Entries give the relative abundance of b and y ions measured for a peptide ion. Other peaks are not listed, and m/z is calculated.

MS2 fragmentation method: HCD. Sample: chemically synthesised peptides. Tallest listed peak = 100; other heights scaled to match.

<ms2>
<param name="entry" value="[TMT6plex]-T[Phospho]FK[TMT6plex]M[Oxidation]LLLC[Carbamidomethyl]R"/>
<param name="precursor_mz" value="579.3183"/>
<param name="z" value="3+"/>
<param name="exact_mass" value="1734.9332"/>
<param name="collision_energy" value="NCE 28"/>
<mz_values>175.12 335.15 411.18 448.23 458.26 531.78 561.32 588.32 589.85 644.86 663.39 674.40 701.40 781.42 821.44</mz_values>
<intensity_values>44 8 75 12 58 23 25 26 21 41 100 14 45 34 16</intensity_values>
<assignment>"y1" "y2" "b1" "y3" "b3(2+)" "b4(2+)" "y4" "b5(2+)" "y7(2+)" "b6(2+)" "y8(2+)" "y5" "b7(2+)" "b8(2+)" "y6"</assignment>
</ms2>

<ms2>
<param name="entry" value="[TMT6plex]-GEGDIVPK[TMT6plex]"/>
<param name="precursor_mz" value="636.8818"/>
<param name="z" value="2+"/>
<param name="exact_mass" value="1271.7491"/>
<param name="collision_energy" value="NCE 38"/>
<mz_values>287.19 376.28 416.23 473.33 572.40 588.28 685.48 701.37 800.44 857.53</mz_values>
<intensity_values>5 8 10 100 12 62 14 34 49 3</intensity_values>
<assignment>"b1" "y1" "b2" "y2" "y3" "b4" "y4" "b5" "b6" "y6"</assignment>
</ms2>

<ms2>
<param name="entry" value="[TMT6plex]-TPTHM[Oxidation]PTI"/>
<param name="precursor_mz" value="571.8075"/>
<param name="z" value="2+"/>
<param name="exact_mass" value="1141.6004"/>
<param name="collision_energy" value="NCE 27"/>
<mz_values>233.15 330.20 333.69 406.70 407.21 455.74 477.24 506.26 529.32 666.38 812.40 813.41</mz_values>
<intensity_values>4 97 26 3 100 4 13 39 7 26 7 71</intensity_values>
<assignment>"y2" "y3" "b4(2+)" "y7(2+)" "b5(2+)" "b6(2+)" "y4" "b7(2+)" "b3" "b4" "y7" "b5"</assignment>
</ms2>

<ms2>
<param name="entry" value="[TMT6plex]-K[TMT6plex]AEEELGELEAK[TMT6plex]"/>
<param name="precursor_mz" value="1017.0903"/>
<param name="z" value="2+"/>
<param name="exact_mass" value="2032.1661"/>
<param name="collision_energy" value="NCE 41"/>
<mz_values>376.28 447.31 576.36 587.43 608.35 658.47 672.87 689.44 787.51 875.50 916.55 988.59 1045.59 1158.68 1215.70 1344.74 1586.87</mz_values>
<intensity_values>100 73 30 69 22 22 40 23 36 23 39 11 44 13 11 34 10</intensity_values>
<assignment>"y1" "y2" "y3" "b1" "b7(2+)" "b2" "b8(2+)" "y4" "b3" "y6" "b4" "y7" "b5" "b6" "b7" "b8" "b10"</assignment>
</ms2>

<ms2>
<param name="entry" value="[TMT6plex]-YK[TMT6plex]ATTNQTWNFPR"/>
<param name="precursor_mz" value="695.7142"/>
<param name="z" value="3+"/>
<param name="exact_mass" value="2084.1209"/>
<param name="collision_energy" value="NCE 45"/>
<mz_values>175.12 272.17 375.75 393.23 411.27 419.24 461.79 512.32 533.28 569.34 633.37 683.89 719.36 750.49 820.41 948.47 1062.51 1137.67 1335.64</mz_values>
<intensity_values>100 43 21 34 26 22 19 21 16 53 38 12 26 13 13 14 14 9 9</intensity_values>
<assignment>"y1" "y2" "b2(2+)" "b1" "b3(2+)" "y3" "b4(2+)" "b5(2+)" "y4" "b6(2+)" "b7(2+)" "b8(2+)" "y5" "b2" "y6" "y7" "y8" "b6" "y11"</assignment>
</ms2>

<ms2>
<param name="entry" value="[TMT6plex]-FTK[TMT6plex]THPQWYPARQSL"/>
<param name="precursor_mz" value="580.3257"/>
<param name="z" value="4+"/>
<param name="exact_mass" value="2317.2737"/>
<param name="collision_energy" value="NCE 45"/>
<mz_values>110.07 132.10 219.13 336.20 347.19 358.56 377.24 418.28 433.59 468.80 478.29 503.29 537.33 574.33 649.88 671.38 834.45 936.59 1020.53 1148.58</mz_values>
<intensity_values>91 8 2 5 3 3 18 40 5 72 11 9 100 10 9 91 23 3 20 3</intensity_values>
<assignment>"imm(H)" "y1" "y2" "y6(2+)" "y3" "b5(3+)" "b1" "b3(2+)" "b7(3+)" "b4(2+)" "b2" "y4" "b5(2+)" "y5" "b7(2+)" "y6" "y7" "b4" "y8" "y9"</assignment>
</ms2>

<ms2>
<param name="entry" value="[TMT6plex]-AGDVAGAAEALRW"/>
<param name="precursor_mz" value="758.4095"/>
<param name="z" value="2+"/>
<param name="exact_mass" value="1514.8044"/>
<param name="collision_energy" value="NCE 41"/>
<mz_values>205.10 301.21 358.23 361.20 473.26 545.32 572.32 643.36 656.36 674.36 700.38 745.40 771.42 816.44 842.46 873.46 944.49 971.50 1042.54 1043.56 1155.62 1158.59 1215.61</mz_values>
<intensity_values>5 27 11 9 100 22 21 15 5 2 32 3 27 2 16 5 8 14 8 23 3 2 4</intensity_values>
<assignment>"y1" "b1" "b2" "y2" "b3" "y4" "b4" "b5" "b12(2+)" "y5" "b6" "y6" "b7" "y7" "b8" "y8" "y9" "b9" "b10" "y10" "b11" "y11" "y12"</assignment>
</ms2>

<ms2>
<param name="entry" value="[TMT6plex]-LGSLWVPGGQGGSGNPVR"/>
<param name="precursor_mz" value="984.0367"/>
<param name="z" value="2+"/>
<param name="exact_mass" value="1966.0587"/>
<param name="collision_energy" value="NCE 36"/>
<mz_values>175.12 343.25 371.24 400.28 487.31 541.77 591.30 600.39 743.38 786.47 885.54 928.46 985.48 1082.53 1181.60 1367.68 1480.77 1567.80 1624.82</mz_values>
<intensity_values>9 15 3 6 20 2 2 36 5 54 44 2 6 100 18 20 5 2 13</intensity_values>
<assignment>"y1" "b1" "y3" "b2" "b3" "y12(2+)" "y13(2+)" "b4" "y8" "b5" "b6" "y10" "y11" "y12" "y13" "y14" "y15" "y16" "y17"</assignment>
</ms2>

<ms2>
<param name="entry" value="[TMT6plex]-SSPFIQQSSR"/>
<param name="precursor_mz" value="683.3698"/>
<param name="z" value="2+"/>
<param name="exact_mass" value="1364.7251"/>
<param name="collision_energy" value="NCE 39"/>
<mz_values>175.12 262.15 317.20 349.18 404.23 477.24 481.76 501.29 605.30 648.36 718.38 761.44 865.45 889.50 962.51 1017.56 1049.54 1104.59 1191.62</mz_values>
<intensity_values>44 10 57 11 60 12 3 2 19 100 11 56 7 30 56 10 27 5 13</intensity_values>
<assignment>"y1" "y2" "b1" "y3" "b2" "y4" "y8(2+)" "b3" "y5" "b4" "y6" "b5" "y7" "b6" "y8" "b7" "y9" "b8" "b9"</assignment>
</ms2>

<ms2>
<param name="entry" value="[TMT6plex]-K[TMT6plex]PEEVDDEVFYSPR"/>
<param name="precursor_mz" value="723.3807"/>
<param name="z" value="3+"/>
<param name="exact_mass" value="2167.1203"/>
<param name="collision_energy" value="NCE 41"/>
<mz_values>175.12 272.17 294.22 342.74 359.20 407.27 471.79 521.32 522.27 578.83 587.43 636.35 669.34 700.87 750.40 768.40 823.94 897.45 942.57 1012.47 1127.50 1156.66 1226.57 1271.69 1355.61 1400.73 1484.65 1581.71</mz_values>
<intensity_values>28 25 22 3 15 29 41 9 18 37 28 100 27 93 26 24 5 43 5 33 17 2 10 7 8 5 3 27</intensity_values>
<assignment>"y1" "y2" "b1(2+)" "b2(2+)" "y3" "b3(2+)" "b4(2+)" "b5(2+)" "y4" "b6(2+)" "b1" "b7(2+)" "y5" "b8(2+)" "b9(2+)" "y6" "b10(2+)" "y7" "b4" "y8" "y9" "b6" "y10" "b7" "y11" "b8" "y12" "y13"</assignment>
</ms2>